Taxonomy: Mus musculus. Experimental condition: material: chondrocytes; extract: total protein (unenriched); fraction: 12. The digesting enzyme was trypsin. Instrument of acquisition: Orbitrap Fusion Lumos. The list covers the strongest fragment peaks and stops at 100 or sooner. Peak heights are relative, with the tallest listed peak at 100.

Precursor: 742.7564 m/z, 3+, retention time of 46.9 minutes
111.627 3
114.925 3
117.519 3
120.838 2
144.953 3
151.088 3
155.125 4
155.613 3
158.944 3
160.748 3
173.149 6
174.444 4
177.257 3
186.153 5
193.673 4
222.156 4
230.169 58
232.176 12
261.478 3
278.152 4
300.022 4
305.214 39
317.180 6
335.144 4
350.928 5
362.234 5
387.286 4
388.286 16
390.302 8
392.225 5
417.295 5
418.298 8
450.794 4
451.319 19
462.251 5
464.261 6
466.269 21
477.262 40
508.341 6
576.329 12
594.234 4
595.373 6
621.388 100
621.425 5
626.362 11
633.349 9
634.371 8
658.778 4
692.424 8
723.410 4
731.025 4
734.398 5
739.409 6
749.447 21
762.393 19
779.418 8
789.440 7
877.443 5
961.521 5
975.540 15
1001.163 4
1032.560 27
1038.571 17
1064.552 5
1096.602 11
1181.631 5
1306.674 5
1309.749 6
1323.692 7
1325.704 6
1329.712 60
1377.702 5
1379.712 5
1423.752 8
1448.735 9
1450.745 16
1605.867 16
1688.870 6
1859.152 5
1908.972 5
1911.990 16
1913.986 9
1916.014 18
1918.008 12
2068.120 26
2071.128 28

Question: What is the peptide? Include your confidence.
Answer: (tmtpro)-GDVGEK(tmtpro)GPEGAP(ox)GK(tmtpro) (high)

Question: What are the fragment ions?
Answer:
intact tag: 305.214
b1: 362.234
y1: 451.319
b2: 477.262
y2: 508.341
b3: 576.329
y3: 621.388
b7^2: 626.362
b4: 633.349
y4: 692.424
a5: 734.398
b9^2: 739.409
y5: 749.447
b5: 762.393
y7: 975.540
y8: 1032.560
b11: 1605.867

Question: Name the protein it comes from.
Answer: Collagen alpha-1(II) chain (Col2a1, P28481), residues 768 to 781.